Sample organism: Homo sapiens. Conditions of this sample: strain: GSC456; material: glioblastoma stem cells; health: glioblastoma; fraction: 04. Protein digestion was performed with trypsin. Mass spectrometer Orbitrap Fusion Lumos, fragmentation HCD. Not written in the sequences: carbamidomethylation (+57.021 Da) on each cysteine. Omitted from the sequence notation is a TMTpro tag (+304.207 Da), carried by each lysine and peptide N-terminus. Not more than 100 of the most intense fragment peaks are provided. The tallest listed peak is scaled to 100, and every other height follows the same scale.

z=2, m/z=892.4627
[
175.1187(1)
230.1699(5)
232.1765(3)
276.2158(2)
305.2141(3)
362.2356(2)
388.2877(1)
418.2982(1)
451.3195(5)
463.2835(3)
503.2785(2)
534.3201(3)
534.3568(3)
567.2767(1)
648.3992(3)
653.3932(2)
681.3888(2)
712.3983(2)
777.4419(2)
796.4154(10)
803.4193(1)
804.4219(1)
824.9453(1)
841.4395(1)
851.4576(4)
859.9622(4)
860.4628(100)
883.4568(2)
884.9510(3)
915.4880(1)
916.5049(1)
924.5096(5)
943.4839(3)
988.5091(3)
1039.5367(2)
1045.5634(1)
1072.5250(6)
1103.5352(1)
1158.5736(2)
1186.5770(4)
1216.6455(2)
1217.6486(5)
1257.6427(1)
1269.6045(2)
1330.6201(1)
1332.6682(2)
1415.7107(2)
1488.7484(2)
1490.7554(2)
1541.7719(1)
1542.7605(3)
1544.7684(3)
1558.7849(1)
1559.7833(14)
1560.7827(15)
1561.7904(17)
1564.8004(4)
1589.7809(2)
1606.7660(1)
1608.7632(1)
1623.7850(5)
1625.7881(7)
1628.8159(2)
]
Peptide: GTAFDFENM(ox)K
Certainty: firm
Runners-up: none
Mods: oxidation on M9
Formula: C67[13C]14H124N14[15N]4O24S
Theoretical neutral mass: 1782.9108 Da
Precursor error: +0.0 ppm
Explained intensity: 58%
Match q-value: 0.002
Source protein: Rab GDP dissociation inhibitor alpha (GDI1, P31150)
Position in protein: 426-435
Measured neutral mass: 1782.911 Da
Cleavage: one end was not made by the enzyme
Assignments:
cleaved tag 305.2141
b1 362.2356
y1 451.3195
b2 463.2835
b3 534.3201
y2-CH4SO 534.3568
y3-CH4SO 648.3992
a4 653.3932
b4 681.3888
y3 712.3983
y4-CH4SO 777.4419
b5 796.4154
y4 841.4395
precursor-CH4SO++ 860.4628
precursor-H2O++ 883.4568
a6 915.4880
y5-CH4SO 924.5096
b6 943.4839
y5 988.5091
y6-CH4SO 1039.5367
b7 1072.5250
y6 1103.5352
a8 1158.5736
b8 1186.5770
y8-CH4SO 1257.6427
b9-CH4SO 1269.6045